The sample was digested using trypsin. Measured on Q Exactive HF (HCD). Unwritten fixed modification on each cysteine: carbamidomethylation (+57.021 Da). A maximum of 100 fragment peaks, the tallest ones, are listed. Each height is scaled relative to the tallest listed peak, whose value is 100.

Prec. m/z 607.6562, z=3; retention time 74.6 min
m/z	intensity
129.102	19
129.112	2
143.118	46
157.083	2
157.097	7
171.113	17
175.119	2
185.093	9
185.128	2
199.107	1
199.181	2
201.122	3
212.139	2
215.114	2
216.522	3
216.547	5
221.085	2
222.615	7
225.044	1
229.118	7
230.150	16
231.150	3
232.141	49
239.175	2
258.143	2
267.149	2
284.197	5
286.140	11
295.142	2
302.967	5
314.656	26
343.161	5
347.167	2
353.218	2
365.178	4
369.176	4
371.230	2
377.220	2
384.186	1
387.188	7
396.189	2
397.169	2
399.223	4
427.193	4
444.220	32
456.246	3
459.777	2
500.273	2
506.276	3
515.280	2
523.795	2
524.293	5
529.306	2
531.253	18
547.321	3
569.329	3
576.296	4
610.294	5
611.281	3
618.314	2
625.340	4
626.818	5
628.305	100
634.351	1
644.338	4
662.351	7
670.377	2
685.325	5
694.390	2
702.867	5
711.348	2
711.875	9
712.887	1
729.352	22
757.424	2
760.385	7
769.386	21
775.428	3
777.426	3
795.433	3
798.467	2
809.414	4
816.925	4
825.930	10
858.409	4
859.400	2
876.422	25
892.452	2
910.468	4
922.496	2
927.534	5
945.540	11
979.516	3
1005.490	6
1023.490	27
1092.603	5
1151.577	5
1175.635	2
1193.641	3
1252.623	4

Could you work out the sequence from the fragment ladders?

Converting the precursor at m/z 607.6562 (3+) to neutral mass gives 1819.947 Da.

y ladder (C-terminus first), start = water + proton (19.018):
y1 175.119: +156.101 = R
y2 232.141: +57.022 = G
y3 347.167: +115.026 = D
y4 444.220: +97.053 = P
y5 531.253: +87.033 = S
y6 628.305: +97.052 = P
y7 729.352: +101.047 = T
y8 876.422: +147.070 = F
y9 1023.490: +147.068 = F
y10 1151.577: +128.087 = K
y11 1252.623: +101.046 = T
Delta (MH+ - last y): 568.33 = a gap, left open

b ladder from the N-terminus, baseline proton = 1.007:
b2 171.113: +170.106 = a gap that could be A + V, or G + L/I
b3 284.197: +113.084 = L/I
b4 399.223: +115.026 = D
b5 456.246: +57.023 = G
b6 569.329: +113.083 = L/I
b7 670.377: +101.048 = T
b8 798.467: +128.090 = K
b9 945.540: +147.073 = F
b10 1092.603: +147.063 = F

Partial sequence: {170.106}LDGLTKFFTPSPDGR. Read L as L or I.

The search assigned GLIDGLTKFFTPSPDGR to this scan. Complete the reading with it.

The gap of 170.106 is GL, calculated 170.106.
Total: 1819.947 Da calculated, 1819.947 Da from the precursor.

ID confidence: 99%
Ions assigned: immonium R = 129.112 | a2 = 143.118 | PS-CO internal = 157.097 | b2 = 171.113 | y1 = 175.119 | PS internal = 185.093 | TP internal = 199.107 | ID-CO internal = 201.122 | TK-H2O internal = 212.139 | y2-NH3 = 215.114 | y4++ = 222.615 | ID internal = 229.118 | TK internal = 230.150 | y2 = 232.141 | FF-CO internal = 267.149 | b3 = 284.197 | IDG internal = 286.140 | FF internal = 295.142 | y6++ = 314.656 | y3 = 347.167 | y7++ = 365.178 | a4 = 371.230 | TKF internal = 377.220 | DGLT internal = 387.188 | FFT internal = 396.189 | PSPD internal = 397.169 | b4 = 399.223 | y4-NH3 = 427.193 | y4 = 444.220 | b5 = 456.246 | y5 = 531.253 | b6 = 569.329 | y10++ = 576.296 | y6-H2O = 610.294 | y6-NH3 = 611.281 | y11++ = 626.818 | y6 = 628.305 | b7 = 670.377 | y13-H2O++ = 702.867 | y7-H2O = 711.348 | y13++ = 711.875 | y7 = 729.352 | y14-H2O++ = 760.385 | y14++ = 769.386 | b8 = 798.467 | y15-H2O++ = 816.925 | y15++ = 825.930 | y8-H2O = 858.409 | y8-NH3 = 859.400 | y8 = 876.422 | b9-H2O = 927.534 | b9 = 945.540 | y9 = 1023.490 | b10 = 1092.603 | y10 = 1151.577 | y11 = 1252.623